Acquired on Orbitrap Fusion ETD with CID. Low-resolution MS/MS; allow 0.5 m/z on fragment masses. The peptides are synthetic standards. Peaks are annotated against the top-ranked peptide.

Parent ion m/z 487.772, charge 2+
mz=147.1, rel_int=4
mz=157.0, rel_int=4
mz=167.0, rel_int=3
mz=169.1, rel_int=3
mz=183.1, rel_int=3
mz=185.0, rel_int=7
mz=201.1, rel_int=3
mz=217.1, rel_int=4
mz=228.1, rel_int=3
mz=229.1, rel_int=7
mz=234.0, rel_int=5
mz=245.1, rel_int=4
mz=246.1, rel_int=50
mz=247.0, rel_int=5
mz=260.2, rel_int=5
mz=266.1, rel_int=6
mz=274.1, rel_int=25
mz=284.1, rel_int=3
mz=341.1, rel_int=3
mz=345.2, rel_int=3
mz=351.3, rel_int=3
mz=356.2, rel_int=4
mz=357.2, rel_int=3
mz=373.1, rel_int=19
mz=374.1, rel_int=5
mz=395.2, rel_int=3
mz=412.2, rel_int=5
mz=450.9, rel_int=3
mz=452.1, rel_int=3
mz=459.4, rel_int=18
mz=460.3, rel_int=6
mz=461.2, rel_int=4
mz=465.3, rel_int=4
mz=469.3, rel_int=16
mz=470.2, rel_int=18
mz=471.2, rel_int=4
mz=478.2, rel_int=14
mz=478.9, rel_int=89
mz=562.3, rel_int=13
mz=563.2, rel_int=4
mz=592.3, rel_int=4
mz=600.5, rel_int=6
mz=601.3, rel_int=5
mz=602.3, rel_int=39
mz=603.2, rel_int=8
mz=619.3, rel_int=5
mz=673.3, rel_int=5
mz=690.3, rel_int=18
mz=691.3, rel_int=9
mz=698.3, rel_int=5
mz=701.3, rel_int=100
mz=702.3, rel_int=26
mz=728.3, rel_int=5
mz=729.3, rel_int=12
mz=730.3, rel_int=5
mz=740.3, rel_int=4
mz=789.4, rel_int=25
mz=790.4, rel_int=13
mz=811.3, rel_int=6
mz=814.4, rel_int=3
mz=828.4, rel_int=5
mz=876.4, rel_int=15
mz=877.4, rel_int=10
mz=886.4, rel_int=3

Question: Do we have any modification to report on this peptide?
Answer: Yes. Modification(s): carbamidomethylation on C1.

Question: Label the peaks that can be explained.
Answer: y1+ at 147.1, a2+ at 246.1, y2+ at 260.2, b2+ at 274.1, a3+ at 345.2, b3+ or y3+ at 373.1, y4-NH3+ or b4-H2O+ at 470.2, precursor-H2O++ at 478.9, y5+ at 602.3, y5+ M+1 at 603.2, b6-NH3+ at 698.3, y6+ at 701.3, y6+ M+1 at 702.3, b7-NH3+ at 811.3, y7+ at 814.4, b7+ at 828.4

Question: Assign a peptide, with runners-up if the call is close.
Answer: C[Carbamidomethyl]LVDNLLK - high

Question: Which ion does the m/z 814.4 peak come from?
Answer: m/z 814.4: y7+, the last 7 residues (LVDNLLK), charge 1+.

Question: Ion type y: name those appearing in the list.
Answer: y1, y2, y5, y6 and y7.